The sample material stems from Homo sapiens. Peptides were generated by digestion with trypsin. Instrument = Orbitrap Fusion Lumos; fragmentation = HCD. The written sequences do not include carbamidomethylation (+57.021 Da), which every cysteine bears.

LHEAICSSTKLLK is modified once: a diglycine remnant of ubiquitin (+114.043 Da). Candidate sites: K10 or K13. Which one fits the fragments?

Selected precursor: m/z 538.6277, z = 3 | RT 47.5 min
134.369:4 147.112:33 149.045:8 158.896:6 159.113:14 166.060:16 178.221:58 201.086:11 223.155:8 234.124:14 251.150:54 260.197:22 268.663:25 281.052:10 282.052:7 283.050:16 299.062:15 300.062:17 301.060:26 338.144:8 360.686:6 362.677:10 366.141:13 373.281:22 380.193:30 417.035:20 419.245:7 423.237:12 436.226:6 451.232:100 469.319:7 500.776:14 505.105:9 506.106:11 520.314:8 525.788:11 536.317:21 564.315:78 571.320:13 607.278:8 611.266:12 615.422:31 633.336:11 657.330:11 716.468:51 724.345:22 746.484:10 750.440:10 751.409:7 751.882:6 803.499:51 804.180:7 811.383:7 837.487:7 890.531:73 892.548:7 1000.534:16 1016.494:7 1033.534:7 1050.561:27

The ion evidence from y1 at 147.112, y2 at 260.197 and y3 at 373.281 matches a modified K10 and not a modification on K13. The site is K10: LHEAICSSTK[GG]LLK.

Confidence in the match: secure
Ion assignments: y1 at 147.11, int(EA) at 201.09, a2 at 223.16, b2 at 251.15, y2 at 260.20, int(HEA) at 338.14, b6++ at 362.68, y3 at 373.28, b3 at 380.19, a4 at 423.24, b4 at 451.23, y8++ at 525.79, a5 at 536.32, b5 at 564.32, y4 at 615.42, y5 at 716.47, b6 at 724.35, y6 at 803.50, b7 at 811.38, y7 at 890.53, y8-NH3 at 1033.53, y8 at 1050.56